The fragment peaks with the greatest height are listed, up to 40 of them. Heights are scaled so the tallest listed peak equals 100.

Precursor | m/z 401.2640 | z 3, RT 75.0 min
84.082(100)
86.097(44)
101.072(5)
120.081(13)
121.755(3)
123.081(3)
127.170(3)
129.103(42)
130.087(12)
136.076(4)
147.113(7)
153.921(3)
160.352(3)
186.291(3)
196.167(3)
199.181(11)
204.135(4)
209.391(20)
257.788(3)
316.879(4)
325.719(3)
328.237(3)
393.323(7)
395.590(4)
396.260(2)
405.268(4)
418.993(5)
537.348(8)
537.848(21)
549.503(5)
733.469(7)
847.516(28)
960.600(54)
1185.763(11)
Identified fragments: y1 at 147.113 | y2 at 204.135 | y6 at 733.469 | y7 at 847.516 | y8 at 960.600 | y9^2 at 537.348 | y1-H2O at 129.103 | y1-NH3 at 130.087 | precursor-NH3^3 at 395.590 | imm(K-NH3) at 84.082 | imm(L/I) at 86.097 | imm(F) at 120.081
Peptide matches:
1. KILNLRFLGK: 0.99
Modifications: none | Calculated monoisotopic mass: 1200.7707 Da | Precursor error: -0.4 ppm | Share of listed intensity explained: 71% | Protein match: Transcription elongation factor SPT5 (SUPT5H, O00267) | Protein positions: 1074-1083 | Measured neutral mass: 1200.770 Da | Stretches of unproven order: L5-L8

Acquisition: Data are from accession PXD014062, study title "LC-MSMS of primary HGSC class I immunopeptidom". This one is from Homo sapiens. Recorded for this sample: material: ovarian tumor tissue; clinical group: high-grade serous ovarian carcinoma; extract: MHC class I immunoprecipitated peptides (W6/32). Digestion enzyme: none used. MS instrument: Q Exactive HF.